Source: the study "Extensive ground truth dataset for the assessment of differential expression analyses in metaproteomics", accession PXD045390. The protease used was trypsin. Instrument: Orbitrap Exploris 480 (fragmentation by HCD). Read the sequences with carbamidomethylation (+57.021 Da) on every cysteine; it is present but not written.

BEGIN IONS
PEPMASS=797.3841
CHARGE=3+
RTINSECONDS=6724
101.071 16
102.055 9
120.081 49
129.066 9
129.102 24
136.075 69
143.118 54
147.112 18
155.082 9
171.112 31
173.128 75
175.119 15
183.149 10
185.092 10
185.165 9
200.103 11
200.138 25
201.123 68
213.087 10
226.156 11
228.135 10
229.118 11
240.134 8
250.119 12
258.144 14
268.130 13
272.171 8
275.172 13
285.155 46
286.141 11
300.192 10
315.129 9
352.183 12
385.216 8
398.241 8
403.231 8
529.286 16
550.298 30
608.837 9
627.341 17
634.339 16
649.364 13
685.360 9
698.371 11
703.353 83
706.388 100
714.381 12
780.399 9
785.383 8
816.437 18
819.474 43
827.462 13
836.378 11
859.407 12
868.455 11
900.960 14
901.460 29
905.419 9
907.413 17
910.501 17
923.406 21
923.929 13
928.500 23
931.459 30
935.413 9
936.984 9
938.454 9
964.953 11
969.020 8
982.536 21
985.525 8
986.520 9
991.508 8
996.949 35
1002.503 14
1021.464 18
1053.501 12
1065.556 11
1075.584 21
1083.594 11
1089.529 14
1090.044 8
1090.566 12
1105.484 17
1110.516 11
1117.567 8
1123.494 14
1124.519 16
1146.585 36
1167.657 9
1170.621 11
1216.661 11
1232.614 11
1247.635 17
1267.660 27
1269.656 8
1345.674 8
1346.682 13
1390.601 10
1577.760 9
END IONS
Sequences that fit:
- SIVGGNDYETSPSTYLGVFQQK (confident, 99%)
Modifications: none
Molecular formula: C106H160N26O37
Bonds covered: 14 of 21
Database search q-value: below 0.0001
Precursor neutral mass: 2389.130 Da
Ions assigned:
y1: 147.112
y2: 275.172
y3: 403.231
y4: 550.298
y5: 649.364
y6: 706.388
y7: 819.474
y8: 982.536
y9: 1083.594
y10: 1170.621
y11: 1267.660
y11++: 634.339
b2: 201.123
b3: 300.192
b9: 935.413
b11: 1123.494
y1-H2O: 129.102
y2-NH3: 258.144
y3-H2O: 385.216
b11-H2O: 1105.484
b14-H2O: 1390.601
a2: 173.128
a9: 907.413
int TSP-H2O: 268.130
int TSP: 286.141
Q immonium: 101.071
E immonium: 102.055
F immonium: 120.081
Y immonium: 136.075
Probably co-isolated: GAADAMAPGTTVIDMSSIAPHFAR (3+), giving b2 129.066, y1 175.119, b3 200.103, b4 315.129, y5 627.341, y6 698.371, y9 985.525